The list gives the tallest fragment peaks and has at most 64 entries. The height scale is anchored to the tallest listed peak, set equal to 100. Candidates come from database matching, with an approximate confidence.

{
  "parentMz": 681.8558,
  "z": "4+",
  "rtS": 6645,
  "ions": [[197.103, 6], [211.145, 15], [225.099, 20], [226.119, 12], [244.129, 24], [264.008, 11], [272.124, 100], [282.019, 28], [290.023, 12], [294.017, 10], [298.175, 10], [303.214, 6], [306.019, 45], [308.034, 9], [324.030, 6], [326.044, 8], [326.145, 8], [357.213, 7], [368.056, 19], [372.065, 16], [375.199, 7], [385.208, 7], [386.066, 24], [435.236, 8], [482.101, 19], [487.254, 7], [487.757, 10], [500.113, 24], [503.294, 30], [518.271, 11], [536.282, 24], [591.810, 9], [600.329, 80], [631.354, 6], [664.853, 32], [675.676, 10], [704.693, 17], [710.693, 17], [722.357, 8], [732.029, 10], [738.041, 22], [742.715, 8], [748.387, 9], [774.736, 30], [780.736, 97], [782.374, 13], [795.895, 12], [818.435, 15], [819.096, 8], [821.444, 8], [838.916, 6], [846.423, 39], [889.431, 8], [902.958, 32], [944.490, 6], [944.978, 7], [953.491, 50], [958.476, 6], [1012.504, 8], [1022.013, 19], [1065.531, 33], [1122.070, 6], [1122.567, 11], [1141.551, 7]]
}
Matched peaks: b(3) 272.124 | y(20)+++ 780.736 | y(10)++ 600.329 | y(16)++ 953.491 | y(14)++ 846.423 | y(18)++ 1065.531 | y(15)++ 902.958 | y(11)++ 664.853 | y(4) 503.294 | a(3) 244.129 | int(PLSHT) 536.282 | int(SH) 225.099 | y(17)++ 1022.013 | y(18)+++ 710.693 | y(7) 818.435 | int(LP) 211.145 | y(13)++ 795.895 | y(19)++ 13C 1122.567 | int(PLS) 298.175 | y(10)-NH3++ 591.810 | y(19)+++ 748.387 | int(PLSH) 435.236 | y(12)++ 722.357 | int(SHT) 326.145 | a(4) 357.213 | b(17)-H2O++ 944.978 | b(4) 385.208 | y(2) 303.214 | y(19)++ 1122.070 | y(16)-H2O++ 944.490 | int(SH-CO) 197.103
Best hit: GDVLPLSHTITFDEPRQVTDAERK
Match probability: 99%
PTMs: none | Chemical formula: C118H190N34O40 | Theoretical neutral mass: 2723.3879 Da | Precursor mass error: +2.3 ppm | Intensity explained: 63% | Backbone bonds with an ion: 15 of 23 | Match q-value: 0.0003 | From protein: Large ribosomal subunit protein eL13 (rpl-13, P91128) | Protein positions: 152-175 | Species: Caenorhabditis elegans | Residues the ladder does not order: G1-V3, P15-Q17, V18-D20, A21-E22, R23-K24

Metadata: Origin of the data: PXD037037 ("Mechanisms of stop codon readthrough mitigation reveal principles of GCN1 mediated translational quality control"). The study covers Caenorhabditis elegans and Homo sapiens. Digestion protease: trypsin. Spectra were recorded on Q Exactive HF using HCD fragmentation.